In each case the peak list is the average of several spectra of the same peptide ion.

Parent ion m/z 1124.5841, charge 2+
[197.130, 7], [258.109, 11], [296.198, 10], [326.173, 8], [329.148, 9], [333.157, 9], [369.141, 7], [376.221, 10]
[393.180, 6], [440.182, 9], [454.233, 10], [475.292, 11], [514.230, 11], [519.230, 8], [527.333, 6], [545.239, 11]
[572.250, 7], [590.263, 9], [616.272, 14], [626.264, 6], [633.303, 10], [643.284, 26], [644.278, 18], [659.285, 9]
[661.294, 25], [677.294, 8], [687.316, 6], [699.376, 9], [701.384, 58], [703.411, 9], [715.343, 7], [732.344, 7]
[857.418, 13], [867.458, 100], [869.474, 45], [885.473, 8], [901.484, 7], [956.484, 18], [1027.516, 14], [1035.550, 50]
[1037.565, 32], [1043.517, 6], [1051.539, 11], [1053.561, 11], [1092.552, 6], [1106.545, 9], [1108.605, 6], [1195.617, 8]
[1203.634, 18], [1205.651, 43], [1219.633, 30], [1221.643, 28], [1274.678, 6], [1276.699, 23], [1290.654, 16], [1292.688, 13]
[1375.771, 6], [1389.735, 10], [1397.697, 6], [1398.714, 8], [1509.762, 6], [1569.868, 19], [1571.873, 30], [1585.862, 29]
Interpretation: FGQGEAAPVVAP(ox)APAPAPEVQTK (prob. 0.85); FGQGEAAPVVAPAP(ox)APAPEVQTK (prob. 0.10)
Too few site-determining ions to place the modification firmly.
Calculated monoisotopic mass: 2247.1535 Da | Bonds covered: 13 of 22 | From protein: Outer membrane protein A (ompA, P0A910) | Location: 191-213
Explained peaks, assuming the first:
197.130: int(PV)
258.109: int(GEA)
296.198: int(PVV)
326.173: int(PEV)
329.148: int(GEAA)
333.157: b3
376.221: y3
454.233: int(PEVQ)
475.292: y4
519.230: b5
572.250: b6-H2O
590.263: b6
633.303: a7
643.284: b7-H2O
644.278: b7-NH3
661.294: b7
701.384: y6
857.418: b9
869.474: y8
956.484: b10
1027.516: b11
1037.565: y10
1108.605: y11
1203.634: y12-H2O
1221.643: y12
1274.678: y13-H2O
1290.654: b14-H2O
1292.688: y13
1569.868: y16-H2O

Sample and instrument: The sample was taken from Escherichia coli. Fragmentation was done with HCD.